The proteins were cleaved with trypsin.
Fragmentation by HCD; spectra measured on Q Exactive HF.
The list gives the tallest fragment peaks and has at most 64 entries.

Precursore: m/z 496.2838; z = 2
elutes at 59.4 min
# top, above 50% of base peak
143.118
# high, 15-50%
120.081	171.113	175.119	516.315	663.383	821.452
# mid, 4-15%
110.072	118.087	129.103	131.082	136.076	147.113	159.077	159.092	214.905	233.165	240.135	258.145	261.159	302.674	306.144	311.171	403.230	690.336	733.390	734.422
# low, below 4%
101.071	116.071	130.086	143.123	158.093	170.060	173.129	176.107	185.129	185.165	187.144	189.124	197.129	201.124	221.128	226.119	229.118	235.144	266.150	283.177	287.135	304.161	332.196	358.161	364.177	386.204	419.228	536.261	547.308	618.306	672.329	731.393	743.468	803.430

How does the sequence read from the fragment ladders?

Precursor: m/z 496.2838; charge: 2+; neutral mass: 990.553 Da.

y ladder, starting at 19.018 for water plus a proton, read from the C-terminus:
y1 175.119: +156.101 = R
y2 304.161: +129.042 = E
y3 403.230: +99.069 = V
y4 516.315: +113.085 = L/I
y5 663.383: +147.068 = F
y6 734.422: +71.039 = A
y7 821.452: +87.030 = S
What is left from the last y ion to MH+: 170.11 = a gap, perhaps A + V, or G + L/I

Starting from a proton (1.007), the b series reads from the N-terminus:
b2 171.113: +170.106 = a gap, perhaps A + V, or G + L/I
b3 258.145: +87.032 = S

So far the sequence reads [170.106]SAFLVER, with masses in place of the unread parts. Read L as L or I.

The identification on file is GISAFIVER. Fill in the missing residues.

GI accounts for the 170.106 gap (calc. 170.106).
The whole peptide comes to 990.550 Da, against 990.553 measured.

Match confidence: 0.99
Annotation: immonium F = 120.08 | internal SA-CO = 131.08 | a2 = 143.12 | y1-NH3 = 158.09 | internal SA = 159.08 | b2 = 171.11 | internal IS-CO = 173.13 | y1 = 175.12 | internal IS = 201.12 | internal VE = 229.12 | internal FI-CO = 233.17 | b3-H2O = 240.14 | b3 = 258.15 | internal FI = 261.16 | y2-NH3 = 287.14 | y2 = 304.16 | internal SAF = 306.14 | b4-H2O = 311.17 | y5^2 = 332.20 | y3-NH3 = 386.20 | y3 = 403.23 | internal ISAF = 419.23 | y4 = 516.32 | y5 = 663.38 | y6 = 734.42 | y7 = 821.45